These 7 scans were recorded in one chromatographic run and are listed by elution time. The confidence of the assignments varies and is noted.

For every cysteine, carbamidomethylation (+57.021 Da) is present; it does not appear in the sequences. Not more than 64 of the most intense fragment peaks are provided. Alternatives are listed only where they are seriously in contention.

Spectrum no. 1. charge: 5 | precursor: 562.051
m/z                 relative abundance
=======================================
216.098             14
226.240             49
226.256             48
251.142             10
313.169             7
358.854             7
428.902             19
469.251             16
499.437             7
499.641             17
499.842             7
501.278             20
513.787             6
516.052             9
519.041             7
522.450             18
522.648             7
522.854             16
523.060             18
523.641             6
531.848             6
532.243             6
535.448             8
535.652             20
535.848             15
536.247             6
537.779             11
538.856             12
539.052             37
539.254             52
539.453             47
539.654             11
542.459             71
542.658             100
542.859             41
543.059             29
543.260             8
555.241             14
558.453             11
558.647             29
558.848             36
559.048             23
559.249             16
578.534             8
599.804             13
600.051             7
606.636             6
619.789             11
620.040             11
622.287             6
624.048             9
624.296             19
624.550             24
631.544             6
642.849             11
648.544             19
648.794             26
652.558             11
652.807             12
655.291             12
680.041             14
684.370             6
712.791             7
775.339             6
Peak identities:
y4: 501.278
y4(2+): 251.142
y8(2+): 469.251
y8(3+): 313.169
y9(2+) +H: 537.779
y9(3+): 358.854
y11(2+) +PL: 642.849
y11(3+): 428.902
b2 +TN: 216.098
y12-98(2+): 684.370
b11-98(2+): 622.287
b12-98(2+): 712.791
precursor-98(5+): 542.459
precursor-18(5+): 558.453
precursor-17(5+): 558.647
precursor-98(5+) M+1: 542.658
precursor-98(5+) M+2: 542.859
precursor-98(5+) M+3: 543.059
precursor-17(5+) M+1: 558.848
precursor-17(5+) M+2: 559.048
precursor-17(5+) M+3: 559.249
First choice: TNS[Phospho]NNNHQHTLT[Phospho]PLHHNGKPQTR
Reliability: 0.60
Competing matches: TNSNNNHQHT[Phospho]LT[Phospho]PLHHNGKPQTR (confidence 0.20); T[Phospho]NSNNNHQHTLT[Phospho]PLHHNGKPQTR (confidence 0.05)
Measured neutral mass: 2805.219 Da

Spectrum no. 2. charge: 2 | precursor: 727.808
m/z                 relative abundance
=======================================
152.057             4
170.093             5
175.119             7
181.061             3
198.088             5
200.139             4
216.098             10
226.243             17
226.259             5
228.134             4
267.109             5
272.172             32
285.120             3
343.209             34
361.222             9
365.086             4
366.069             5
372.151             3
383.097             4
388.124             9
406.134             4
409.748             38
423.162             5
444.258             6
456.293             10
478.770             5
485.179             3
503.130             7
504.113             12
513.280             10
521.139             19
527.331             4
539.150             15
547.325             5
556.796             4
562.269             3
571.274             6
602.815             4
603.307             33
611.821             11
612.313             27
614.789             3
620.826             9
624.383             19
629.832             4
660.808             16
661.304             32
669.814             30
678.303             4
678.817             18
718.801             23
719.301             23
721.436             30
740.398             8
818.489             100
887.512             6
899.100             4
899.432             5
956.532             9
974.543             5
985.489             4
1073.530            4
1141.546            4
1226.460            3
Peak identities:
y1 +R: 175.119
y2 +P: 272.172
y3 +A: 343.209
y4 +L: 456.293
y5 +A: 527.331
y6 +P: 624.383
y7 +P: 721.436
y7(2+): 361.222
y8 +P: 818.489
y8(2+): 409.748
y9 +S[Phospho]: 985.489
b2 +QS: 216.098
b3 +S[Phospho]: 383.097
y9-98: 887.512
y9-98(2+): 444.258
y10-98: 974.543
y11-98: 1141.546
y11-98(2+): 571.274
y12-98(2+): 614.789
b2-18: 198.088
b3-98: 285.120
b3-18: 365.086
b3-17: 366.069
b4-98: 372.151
b5-98: 539.150
precursor-98(2+): 678.817
precursor-18(2+): 718.801
precursor-17(2+): 719.301
int(PPPALA): 547.325
First choice: QSS[Phospho]SS[Phospho]PPPALAPR
Reliability: 0.98
Elemental formula: C55H93N17O25P2; Bond coverage: 11 of 12; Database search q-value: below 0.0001; Measured neutral mass: 1453.601 Da; Order not fixed by the main ion series: Q1-S2

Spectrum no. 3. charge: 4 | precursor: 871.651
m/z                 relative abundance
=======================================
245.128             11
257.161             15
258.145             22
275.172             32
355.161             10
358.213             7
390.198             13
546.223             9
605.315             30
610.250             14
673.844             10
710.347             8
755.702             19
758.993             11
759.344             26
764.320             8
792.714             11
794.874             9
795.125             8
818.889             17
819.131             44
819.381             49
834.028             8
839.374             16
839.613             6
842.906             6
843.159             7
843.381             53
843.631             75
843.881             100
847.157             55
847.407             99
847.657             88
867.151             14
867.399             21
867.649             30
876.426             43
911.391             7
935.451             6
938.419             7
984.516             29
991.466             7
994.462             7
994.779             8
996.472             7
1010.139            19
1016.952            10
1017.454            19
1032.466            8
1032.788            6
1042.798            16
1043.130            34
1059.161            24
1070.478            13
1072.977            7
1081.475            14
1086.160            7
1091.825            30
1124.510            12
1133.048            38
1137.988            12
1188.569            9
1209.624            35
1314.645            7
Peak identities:
y2 +QK: 275.172
y3 +D: 390.198
y8: 984.516
y10 +PQ: 1209.624
y10(2+): 605.315
y11(2+) +H: 673.844
y18(2+): 1133.048
y18(3+): 755.702
y21(3+) +PHQ: 876.426
y26(3+): 1042.798
y27(3+) +F: 1091.825
y28(4+) +P: 843.381
b3 +LPF: 358.213
b10(2+): 546.223
b11(2+) +Q: 610.250
b19(2+): 1137.988
b19(3+): 758.993
b21(3+) +PQ: 834.028
b27(3+): 1070.478
y2-18: 257.161
y2-17: 258.145
y19-17(2+): 1188.569
b8-98: 759.344
precursor-98(4+): 847.157
precursor-18(4+): 867.151
precursor-17(4+): 867.399
int(PQQQID): 710.347
y28(4+) M+1: 843.631
y28(4+) M+2: 843.881
precursor-98(4+) M+1: 847.407
precursor-98(4+) M+2: 847.657
precursor-17(4+) M+1: 867.649
y26(3+) M+1: 1043.130
First choice: LPFGGSMS[Phospho]PHQPQQHQYHHPQPQQQIDQK
Reliability: 0.65
Competing matches: LPFGGS[Phospho]MSPHQPQQHQYHHPQPQQQIDQK (confidence 0.20)
Measured neutral mass: 3482.575 Da

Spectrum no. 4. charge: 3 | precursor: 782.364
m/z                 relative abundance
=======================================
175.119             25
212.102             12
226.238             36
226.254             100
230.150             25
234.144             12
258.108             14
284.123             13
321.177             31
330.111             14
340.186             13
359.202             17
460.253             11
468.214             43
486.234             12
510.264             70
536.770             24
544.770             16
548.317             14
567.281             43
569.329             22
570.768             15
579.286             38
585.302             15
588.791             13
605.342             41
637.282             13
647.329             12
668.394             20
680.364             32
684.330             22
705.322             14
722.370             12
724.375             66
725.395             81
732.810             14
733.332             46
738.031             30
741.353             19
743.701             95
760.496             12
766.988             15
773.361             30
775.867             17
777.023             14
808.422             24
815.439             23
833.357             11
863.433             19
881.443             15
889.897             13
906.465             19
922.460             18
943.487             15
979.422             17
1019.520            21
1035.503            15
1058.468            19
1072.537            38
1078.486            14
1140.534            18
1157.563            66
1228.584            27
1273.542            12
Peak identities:
y2 +SK: 234.144
y3 +S: 321.177
y4 +M[Oxidation]: 468.214
y5 +V: 567.281
y6 +L: 680.364
y7 +Q: 808.422
y8 +N: 922.460
y9 +P: 1019.520
y9(2+): 510.264
y11 +SS[Phospho]: 1273.542
y11(2+): 637.282
y18(2+): 1058.468
b2 +KT: 230.150
b5 +PLE: 569.329
b6 +V: 668.394
b7 +M[Oxidation]: 815.439
b8 +Q: 943.487
b9 +E: 1072.537
b9(2+): 536.770
b14(2+): 833.357
b15(2+) +L: 889.897
y10-98(2+): 544.770
b11-98: 1228.584
int(PLE): 340.186
First choice: KTPLEVM[Oxidation]QESS[Phospho]PNQLVM[Oxidation]SSK
Reliability: 0.90
Competing matches: KTPLEVM[Oxidation]QES[Phospho]SPNQLVM[Oxidation]SSK (confidence 0.05)
Elemental formula: C94H162N25O38PS2; Bond coverage: 14 of 19; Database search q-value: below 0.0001; Measured neutral mass: 2344.070 Da; Order not fixed by the main ion series: K1-T2, P3-E5, S10-S11, S19-K20

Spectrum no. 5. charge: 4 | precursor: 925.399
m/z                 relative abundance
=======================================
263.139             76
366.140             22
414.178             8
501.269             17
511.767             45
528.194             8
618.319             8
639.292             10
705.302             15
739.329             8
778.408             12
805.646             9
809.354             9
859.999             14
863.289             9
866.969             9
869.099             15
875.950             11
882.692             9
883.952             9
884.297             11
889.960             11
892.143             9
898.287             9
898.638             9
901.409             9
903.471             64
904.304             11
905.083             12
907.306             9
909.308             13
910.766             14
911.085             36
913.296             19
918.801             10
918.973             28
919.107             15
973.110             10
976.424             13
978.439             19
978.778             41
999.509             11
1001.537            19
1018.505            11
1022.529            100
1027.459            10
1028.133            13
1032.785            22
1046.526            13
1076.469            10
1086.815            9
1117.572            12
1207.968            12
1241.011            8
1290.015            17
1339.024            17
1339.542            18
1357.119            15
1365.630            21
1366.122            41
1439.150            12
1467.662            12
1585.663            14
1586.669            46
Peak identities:
y8: 778.408
y10 +PF: 1022.529
y10(2+): 511.767
b3 +[Acetyl]-AYH: 414.178
b8(2+): 528.194
b23(2+): 1207.968
b23(3+): 805.646
b24(3+) +Y: 859.999
b25(2+) +V: 1339.024
y31-18(2+): 1585.663
First choice: [Acetyl]-AYHPAY[Phospho]TETMSMGGGSSHGGGQQYVPFATSSGSLR
Reliability: 0.40
Competing matches: [Acetyl]-AYHPAYTETMSMGGGSSHGGGQQY[Phospho]VPFATSSGSLR (confidence 0.15)
Measured neutral mass: 3697.567 Da

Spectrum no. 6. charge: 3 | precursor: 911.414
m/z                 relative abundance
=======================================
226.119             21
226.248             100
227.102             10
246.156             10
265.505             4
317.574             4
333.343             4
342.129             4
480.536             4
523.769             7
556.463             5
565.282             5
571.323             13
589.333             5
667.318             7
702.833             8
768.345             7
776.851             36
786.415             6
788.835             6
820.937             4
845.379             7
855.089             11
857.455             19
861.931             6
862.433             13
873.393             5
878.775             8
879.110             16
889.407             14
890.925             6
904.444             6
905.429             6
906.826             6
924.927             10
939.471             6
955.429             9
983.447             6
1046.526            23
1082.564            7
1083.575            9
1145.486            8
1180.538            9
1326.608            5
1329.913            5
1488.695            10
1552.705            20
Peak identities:
y2 +AR: 246.156
y11: 1326.608
y13 +PE: 1552.705
y13(2+): 776.851
y15(2+) +PQ: 889.407
y16(2+) +A: 924.927
b6: 589.333
b9 +S[Phospho]QA: 955.429
b11 +PQ: 1180.538
y13-64: 1488.695
y13-17(2+): 768.345
b6-18: 571.323
b8-98: 786.415
b9-98: 857.455
b11-98: 1082.564
int(PED): 342.129
b11-98 M+1: 1083.575
First choice: LISGAFS[Phospho]QAPQPEDDSFNEM[Oxidation]LIAR
Reliability: 0.45
Competing matches: LIS[Phospho]GAFSQAPQPEDDSFNEM[Oxidation]LIAR (confidence 0.40)
Measured neutral mass: 2731.220 Da

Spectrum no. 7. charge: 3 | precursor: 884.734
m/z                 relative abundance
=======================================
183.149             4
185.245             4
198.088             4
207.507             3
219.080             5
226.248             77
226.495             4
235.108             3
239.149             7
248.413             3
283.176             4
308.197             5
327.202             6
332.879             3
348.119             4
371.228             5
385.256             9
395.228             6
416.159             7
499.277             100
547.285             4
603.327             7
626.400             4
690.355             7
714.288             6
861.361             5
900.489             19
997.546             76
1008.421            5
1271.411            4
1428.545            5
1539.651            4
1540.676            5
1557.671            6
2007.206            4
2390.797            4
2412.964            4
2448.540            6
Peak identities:
y5: 603.327
y6 +S: 690.355
y8 +PL: 900.489
y9 +P: 997.546
y9(2+): 499.277
b2 +SM: 219.080
b4-98: 416.159
b7-98: 714.288
b8-98: 861.361
b9-98: 1008.421
b14-98: 1557.671
int(SF): 235.108
int(LPP): 308.197
int(SLPP): 395.228
First choice: SMS[Phospho]QPNSFFSFDSLPPLSPSPFR
Reliability: 0.45
Competing matches: SMSQPNS[Phospho]FFSFDSLPPLSPSPFR (confidence 0.20); SMSQPNSFFSFDS[Phospho]LPPLSPSPFR (confidence 0.10); SMSQPNSFFS[Phospho]FDSLPPLSPSPFR (confidence 0.05)
Measured neutral mass: 2651.180 Da

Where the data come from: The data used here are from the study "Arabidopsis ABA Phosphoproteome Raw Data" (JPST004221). The sample was prepared from Arabidopsis thaliana. Sample details: strain: Col-0; genotype: wild type; material: shoot; treatment: abscisic acid (ABA); dose: 50 µM; time: 90 min; extract: phosphopeptide enrichment (HAMMOC). The enzyme used for digestion was trypsin. MS2 spectra: HCD, acquired on Q Exactive.